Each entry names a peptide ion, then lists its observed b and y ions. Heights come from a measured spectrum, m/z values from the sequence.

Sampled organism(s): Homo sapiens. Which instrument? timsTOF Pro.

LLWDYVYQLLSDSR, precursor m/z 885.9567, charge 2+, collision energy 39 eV
ion 227.175: 999 (b(2))
ion 262.151: 859 (y(2))
ion 377.178: 587 (y(3))
ion 413.255: 508 (b(3))
ion 464.210: 745 (y(4))
ion 528.282: 639 (b(4))
ion 577.294: 648 (y(5))
ion 690.378: 359 (y(6))
ion 691.345: 876 (b(5))
ion 790.413: 692 (b(6))
ion 818.437: 464 (y(7))
ion 953.477: 780 (b(7))
ion 981.500: 973 (y(8))
ion 1080.568: 508 (y(9))
ion 1081.535: 359 (b(8))
ion 1243.632: 543 (y(10))

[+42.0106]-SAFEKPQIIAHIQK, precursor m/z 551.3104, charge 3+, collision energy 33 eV
ion 388.255: 622 (y(3))
ion 524.319: 561 (y(9) 2+)
ion 525.314: 868 (y(4))
ion 588.367: 850 (y(10) 2+)
ion 596.352: 824 (y(5))
ion 605.293: 587 (b(5))
ion 652.888: 430 (y(11) 2+)
ion 689.380: 754 (b(12) 2+)
ion 709.436: 806 (y(6))
ion 726.422: 999 (y(12) 2+)
ion 761.941: 552 (y(13) 2+)
ion 822.520: 377 (y(7))
ion 830.404: 692 (b(7))
ion 1047.631: 193 (y(9))

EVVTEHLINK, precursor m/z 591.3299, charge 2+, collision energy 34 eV
ion 374.240: 324 (y(3))
ion 487.324: 130 (y(4))
ion 624.383: 999 (y(5))
ion 695.336: 818 (b(6))
ion 753.425: 435 (y(6))
ion 808.420: 435 (b(7))
ion 854.473: 551 (y(7))
ion 921.504: 500 (b(8))
ion 953.541: 545 (y(8))
ion 1035.547: 999 (b(9))

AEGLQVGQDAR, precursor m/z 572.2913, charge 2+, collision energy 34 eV
ion 246.156: 413 (y(2))
ion 258.108: 360 (b(3))
ion 371.193: 473 (b(4))
ion 489.242: 195 (y(4))
ion 546.263: 999 (y(5))
ion 598.320: 248 (b(6))
ion 645.331: 213 (y(6))
ion 773.390: 565 (y(7))
ion 943.496: 217 (y(9))